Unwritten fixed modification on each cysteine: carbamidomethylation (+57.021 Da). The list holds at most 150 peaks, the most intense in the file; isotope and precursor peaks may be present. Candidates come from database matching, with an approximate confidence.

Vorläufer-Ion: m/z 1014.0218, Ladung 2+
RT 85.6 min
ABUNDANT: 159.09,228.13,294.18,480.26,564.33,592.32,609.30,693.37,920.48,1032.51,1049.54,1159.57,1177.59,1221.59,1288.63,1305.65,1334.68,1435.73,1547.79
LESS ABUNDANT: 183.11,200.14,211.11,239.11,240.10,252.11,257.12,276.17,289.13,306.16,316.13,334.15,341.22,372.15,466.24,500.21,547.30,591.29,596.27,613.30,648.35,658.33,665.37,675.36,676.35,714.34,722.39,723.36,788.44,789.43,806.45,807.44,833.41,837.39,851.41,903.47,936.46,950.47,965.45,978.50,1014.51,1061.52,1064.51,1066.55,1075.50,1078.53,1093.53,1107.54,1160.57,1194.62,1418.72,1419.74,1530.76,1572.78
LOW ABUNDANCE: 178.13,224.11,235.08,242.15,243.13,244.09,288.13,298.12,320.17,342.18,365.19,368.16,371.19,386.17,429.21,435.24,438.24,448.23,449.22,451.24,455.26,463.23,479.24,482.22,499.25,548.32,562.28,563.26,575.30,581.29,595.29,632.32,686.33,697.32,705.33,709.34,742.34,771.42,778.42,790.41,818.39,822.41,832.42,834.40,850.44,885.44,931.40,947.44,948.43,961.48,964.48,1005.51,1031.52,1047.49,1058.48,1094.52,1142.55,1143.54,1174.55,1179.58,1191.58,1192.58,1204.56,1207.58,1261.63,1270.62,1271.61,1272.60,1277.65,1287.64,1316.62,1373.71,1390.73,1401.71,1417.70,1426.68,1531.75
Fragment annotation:
  294.18 y2 +FK
  480.26 y3 +W
  609.30 y4 +E
  722.39 y5 +I
  850.44 y6 +Q
  978.50 y7 +Q
  1107.54 y8 +E
  1221.59 y9 +N
  1334.68 y10 +L
  1435.73 y11 +T
  1572.78 y12 +H
  228.13 b2 +IN
  341.22 b3 +L
  455.26 b4 +N
  592.32 b5 +H
  693.37 b6 +T
  806.45 b7 +L
  920.48 b8 +N
  1049.54 b9 +E
  1177.59 b10 +Q
  1305.65 b11 +Q
  1418.72 b12 +I
  1547.79 b13 +E
  276.17 y2-H2O
  463.23 y3-NH3
  591.29 y4-H2O
  833.41 y6-NH3
  961.48 y7-NH3
  1204.56 y9-NH3
  1417.70 y11-H2O
  211.11 b2-NH3
  438.24 b4-NH3
  575.30 b5-NH3
  675.36 b6-H2O
  676.35 b6-NH3
  788.44 b7-H2O
  789.43 b7-NH3
  903.47 b8-NH3
  1031.52 b9-H2O
  1032.51 b9-NH3
  1159.57 b10-H2O
  1287.64 b11-H2O
  1288.63 b11-NH3
  1401.71 b12-NH3
  1530.76 b13-NH3
  200.14 a2
  564.33 a5
  665.37 a6
  1277.65 a11
  1005.51 parent-NH3++
  224.11 internal NH-CO
  239.11 internal HT
  242.15 internal QI
  243.13 internal IE
  244.09 internal NE
  252.11 internal NH
  257.12 internal QQ
  288.13 internal EW-CO
  298.12 internal EW-H2O
  306.16 internal WF-CO
  316.13 internal EW
  334.15 internal WF
  342.18 internal NLN
  365.19 internal LNH
  368.16 internal EQQ-H2O
  371.19 internal QIE
  372.15 internal NEQ
  386.17 internal EQQ
  429.21 internal IEW
  466.24 internal LNHT
  479.24 internal NLNH
  499.25 internal EQQI
  500.21 internal NEQQ
  159.09 imm W
  1160.57 b10-H2O iso1
Interpretation: INLNHTLNEQQIEWFK (confidence 0.99)
Modified residues: none
Molecular formula: C92H139N25O27
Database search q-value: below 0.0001
From protein: aconitate hydratase (g.37025, A0A1B6G2I2)
Order taken from the database: I1-N2, F15-K16

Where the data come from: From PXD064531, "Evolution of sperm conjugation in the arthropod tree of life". Sample conditions: organism: Cuerna striata; material: spermatostyles (pooled from several males); extract: SDS-PAGE gel slice, in-gel tryptic digest; fraction: gel slice 2. Protein digestion was performed with trypsin. The experiment used Orbitrap Fusion Lumos as its mass spectrometer.